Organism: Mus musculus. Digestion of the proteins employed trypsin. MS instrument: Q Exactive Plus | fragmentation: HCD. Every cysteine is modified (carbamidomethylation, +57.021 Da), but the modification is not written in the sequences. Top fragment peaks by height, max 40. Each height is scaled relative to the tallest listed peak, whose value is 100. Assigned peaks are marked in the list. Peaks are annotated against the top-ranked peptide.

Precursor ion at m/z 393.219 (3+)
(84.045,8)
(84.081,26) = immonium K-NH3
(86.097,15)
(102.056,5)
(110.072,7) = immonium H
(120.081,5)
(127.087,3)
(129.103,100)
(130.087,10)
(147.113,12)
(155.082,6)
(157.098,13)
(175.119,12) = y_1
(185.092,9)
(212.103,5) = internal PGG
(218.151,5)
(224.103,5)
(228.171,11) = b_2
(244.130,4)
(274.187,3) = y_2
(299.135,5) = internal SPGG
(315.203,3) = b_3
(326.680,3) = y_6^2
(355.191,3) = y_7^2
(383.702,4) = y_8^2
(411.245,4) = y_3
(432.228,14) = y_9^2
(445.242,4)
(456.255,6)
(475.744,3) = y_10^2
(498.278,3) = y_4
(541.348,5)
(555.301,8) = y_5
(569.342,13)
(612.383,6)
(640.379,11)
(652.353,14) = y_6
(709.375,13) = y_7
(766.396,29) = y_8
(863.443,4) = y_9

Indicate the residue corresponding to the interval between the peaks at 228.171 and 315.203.
Peak-to-peak difference 87.032; matches serine (S), residue mass 87.032.

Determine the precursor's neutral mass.
1176.635 Da, found by subtracting 1.00728 from the m/z and multiplying the difference by 3.

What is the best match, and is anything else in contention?
VKSPGGPGSHVR
Match confidence: confident
Other possibilities: none in contention

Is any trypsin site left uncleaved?
1, after K2.

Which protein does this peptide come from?
Tripartite motif-containing protein 3 (Trim3, Q9R1R2), residues 435 to 446.